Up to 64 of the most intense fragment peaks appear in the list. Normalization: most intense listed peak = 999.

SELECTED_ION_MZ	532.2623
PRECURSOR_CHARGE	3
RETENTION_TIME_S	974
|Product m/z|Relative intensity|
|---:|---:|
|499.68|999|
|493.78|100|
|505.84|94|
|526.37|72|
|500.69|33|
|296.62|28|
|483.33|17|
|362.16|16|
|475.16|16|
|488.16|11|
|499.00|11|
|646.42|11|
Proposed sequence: (tmt)-RHS(ph)MQTEQIR
Match probability: 90%
Modified residues: a TMT 6/10/11-plex tag on the N-terminus and phosphorylation on S3; Molecular formula: C59[13C]4H109N21[15N]O22PS; Calculated monoisotopic mass: 1593.7650 Da; Precursor mass error: +0.1 ppm; Matched intensity: 74%; Bond coverage: 1 of 9; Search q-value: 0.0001; Protein match: Ankyrin repeat domain 34A (Ankrd34a, B2RW11); Location: 470-479; Protein's organism: Mus musculus; Neutral mass: 1593.765 Da; Order taken from the database: R1-Q5, T6-R10
Assigned peaks: p-H3PO4+++ at 499.68 | b3-H3PO4++ at 296.62 | y5 at 646.42

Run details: Source organism: Mus musculus. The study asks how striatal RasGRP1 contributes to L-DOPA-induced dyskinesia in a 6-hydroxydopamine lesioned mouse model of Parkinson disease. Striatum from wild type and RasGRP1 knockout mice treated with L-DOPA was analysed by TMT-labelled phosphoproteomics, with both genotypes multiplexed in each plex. Sample details: material: striatum; treatment: L-DOPA; extract: phosphopeptide enrichment (Fe-NTA). The digestion used trypsin. Instrument: Orbitrap Fusion (fragmentation by CID). Low-resolution MS/MS; allow 0.5 m/z on fragment masses.